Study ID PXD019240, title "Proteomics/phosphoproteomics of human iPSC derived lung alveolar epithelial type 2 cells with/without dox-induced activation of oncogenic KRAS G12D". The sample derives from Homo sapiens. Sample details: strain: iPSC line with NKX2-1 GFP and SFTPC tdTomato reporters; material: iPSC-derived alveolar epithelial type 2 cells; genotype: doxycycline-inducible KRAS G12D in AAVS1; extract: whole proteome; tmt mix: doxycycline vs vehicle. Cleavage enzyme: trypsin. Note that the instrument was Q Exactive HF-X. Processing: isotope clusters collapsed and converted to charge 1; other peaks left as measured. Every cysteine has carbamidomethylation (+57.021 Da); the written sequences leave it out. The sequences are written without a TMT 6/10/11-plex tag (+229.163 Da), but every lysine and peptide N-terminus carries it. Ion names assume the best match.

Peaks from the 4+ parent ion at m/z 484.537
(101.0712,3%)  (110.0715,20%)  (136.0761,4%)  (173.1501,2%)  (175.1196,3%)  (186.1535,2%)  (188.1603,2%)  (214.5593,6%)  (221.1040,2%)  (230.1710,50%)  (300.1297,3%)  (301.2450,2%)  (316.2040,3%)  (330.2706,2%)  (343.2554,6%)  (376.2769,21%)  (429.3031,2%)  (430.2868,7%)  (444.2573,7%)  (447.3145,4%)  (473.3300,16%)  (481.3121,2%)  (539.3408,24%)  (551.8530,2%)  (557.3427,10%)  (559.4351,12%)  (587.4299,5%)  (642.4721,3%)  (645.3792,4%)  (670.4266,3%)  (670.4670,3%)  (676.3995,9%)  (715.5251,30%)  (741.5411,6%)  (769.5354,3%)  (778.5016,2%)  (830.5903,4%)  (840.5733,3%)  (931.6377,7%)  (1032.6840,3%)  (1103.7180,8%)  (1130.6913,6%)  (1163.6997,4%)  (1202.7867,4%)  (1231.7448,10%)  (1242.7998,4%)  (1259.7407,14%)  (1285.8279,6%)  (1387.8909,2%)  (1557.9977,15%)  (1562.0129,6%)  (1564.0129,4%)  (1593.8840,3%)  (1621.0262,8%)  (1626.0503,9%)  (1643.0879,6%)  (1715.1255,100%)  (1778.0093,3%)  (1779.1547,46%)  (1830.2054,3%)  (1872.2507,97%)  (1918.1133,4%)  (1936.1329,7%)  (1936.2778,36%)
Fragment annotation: 376.2769 (y1+), 539.3408 (y2+), 676.3995 (y3+), 343.2554 (b1+), 430.2868 (b2+), 645.3792 (b4+), 1130.6913 (b6+), 1259.7407 (b7+), 557.3427 (b6-NH3++), 1231.7448 (a7+), 101.0712 (imm Q), 110.0715 (imm H), 136.0761 (imm Y), 230.1710 (cleaved tag)
Matches:
1. ISQSQKEHYK, probability 99%
Modifications: only the fixed ones
Formula: C78[13C]12H146N19[15N]3O24
Backbone bonds with an ion: 7 of 9
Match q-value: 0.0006
Protein: Nucleolar transcription factor 1 (UBTF, P17480)
Organism: Homo sapiens
Residues whose order the peaks leave open: Q3-S4, Q5-K6